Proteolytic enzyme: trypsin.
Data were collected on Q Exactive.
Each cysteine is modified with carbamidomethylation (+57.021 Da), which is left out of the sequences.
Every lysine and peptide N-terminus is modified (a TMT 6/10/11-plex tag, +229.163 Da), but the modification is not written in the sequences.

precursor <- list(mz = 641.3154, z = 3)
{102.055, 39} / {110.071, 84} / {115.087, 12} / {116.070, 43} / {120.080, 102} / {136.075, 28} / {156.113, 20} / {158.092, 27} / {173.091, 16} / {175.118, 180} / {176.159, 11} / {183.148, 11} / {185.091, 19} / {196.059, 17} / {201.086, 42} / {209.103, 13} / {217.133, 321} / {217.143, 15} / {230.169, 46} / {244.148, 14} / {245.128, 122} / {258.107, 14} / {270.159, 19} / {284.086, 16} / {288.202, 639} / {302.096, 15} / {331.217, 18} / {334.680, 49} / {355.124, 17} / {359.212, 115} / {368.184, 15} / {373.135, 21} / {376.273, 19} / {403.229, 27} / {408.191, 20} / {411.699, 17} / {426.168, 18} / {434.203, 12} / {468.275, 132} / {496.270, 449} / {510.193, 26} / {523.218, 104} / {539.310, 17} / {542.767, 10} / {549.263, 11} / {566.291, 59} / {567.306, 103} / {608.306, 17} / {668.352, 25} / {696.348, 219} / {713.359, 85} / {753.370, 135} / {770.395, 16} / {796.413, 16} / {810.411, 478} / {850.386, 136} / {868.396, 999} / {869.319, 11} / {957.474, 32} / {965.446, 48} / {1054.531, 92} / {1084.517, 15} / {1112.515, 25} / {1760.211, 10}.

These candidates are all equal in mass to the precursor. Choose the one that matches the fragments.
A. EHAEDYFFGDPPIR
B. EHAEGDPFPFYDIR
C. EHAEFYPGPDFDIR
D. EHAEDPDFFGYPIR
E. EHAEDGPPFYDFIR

Option B. b and y ions matched in the spectrum: 6 for A, 16 for B, 7 for C, 6 for D and 11 for E.

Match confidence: confident, 99%
Peaks accounted for:
  175.118 y1
  288.202 y2
  403.229 y3
  566.291 y4
  713.359 y5
  810.411 y6
  957.474 y7
  1054.531 y8
  359.212 b1
  496.270 b2
  567.306 b3
  696.348 b4
  753.370 b5
  868.396 b6
  965.446 b7
  1112.515 b8
  158.092 y1-NH3
  549.263 y4-NH3
  368.184 b5-H2O(2+)
  850.386 b6-H2O
  331.217 a1
  468.275 a2
  539.310 a3
  668.352 a4
  1084.517 a8
  173.091 AE-CO internal
  201.086 AE internal
  209.103 HA internal
  217.133 PF-CO internal
  245.128 PF internal
  258.107 AEG internal
  284.086 EGD-H2O internal
  302.096 EGD internal
  373.135 AEGD internal
  408.191 PFY internal
  523.218 PFYD internal
  102.055 imm E
  110.071 imm H
  120.080 imm F
  136.075 imm Y
  230.169 tag ion